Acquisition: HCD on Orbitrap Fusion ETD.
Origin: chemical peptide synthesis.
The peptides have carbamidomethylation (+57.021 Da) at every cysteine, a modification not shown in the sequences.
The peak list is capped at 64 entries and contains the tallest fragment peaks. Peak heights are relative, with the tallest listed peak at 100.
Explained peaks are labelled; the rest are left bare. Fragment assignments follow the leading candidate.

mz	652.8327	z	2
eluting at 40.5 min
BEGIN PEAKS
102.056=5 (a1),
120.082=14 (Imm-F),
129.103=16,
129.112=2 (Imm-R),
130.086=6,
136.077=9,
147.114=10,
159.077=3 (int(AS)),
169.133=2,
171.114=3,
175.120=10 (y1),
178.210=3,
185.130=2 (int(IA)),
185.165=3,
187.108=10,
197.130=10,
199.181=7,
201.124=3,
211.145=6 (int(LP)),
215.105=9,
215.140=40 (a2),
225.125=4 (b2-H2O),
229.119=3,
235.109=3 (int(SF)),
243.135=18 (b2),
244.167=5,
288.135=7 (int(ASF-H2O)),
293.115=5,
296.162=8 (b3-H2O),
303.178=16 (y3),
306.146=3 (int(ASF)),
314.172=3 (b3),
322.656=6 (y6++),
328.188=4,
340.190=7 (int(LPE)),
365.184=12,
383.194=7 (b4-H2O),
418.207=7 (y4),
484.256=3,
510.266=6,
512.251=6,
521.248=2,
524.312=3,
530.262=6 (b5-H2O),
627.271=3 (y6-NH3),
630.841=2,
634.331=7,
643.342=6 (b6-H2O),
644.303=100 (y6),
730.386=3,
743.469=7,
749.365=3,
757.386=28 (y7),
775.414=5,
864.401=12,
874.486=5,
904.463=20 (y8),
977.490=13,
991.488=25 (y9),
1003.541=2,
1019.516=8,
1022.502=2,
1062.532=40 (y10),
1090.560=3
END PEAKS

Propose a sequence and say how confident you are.
EIASFLPEDAGR
Confidence: very high

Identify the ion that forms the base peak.
At m/z 644.303: y6, corresponding to the last 6 residues (PEDAGR), charge 1+.

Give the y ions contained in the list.
y1, y3, y4, y6, y7, y8, y9 and y10.

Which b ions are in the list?
b2 and b3.

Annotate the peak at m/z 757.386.
m/z 757.386 is identified as y7, representing the last 7 residues (LPEDAGR), charge 1+.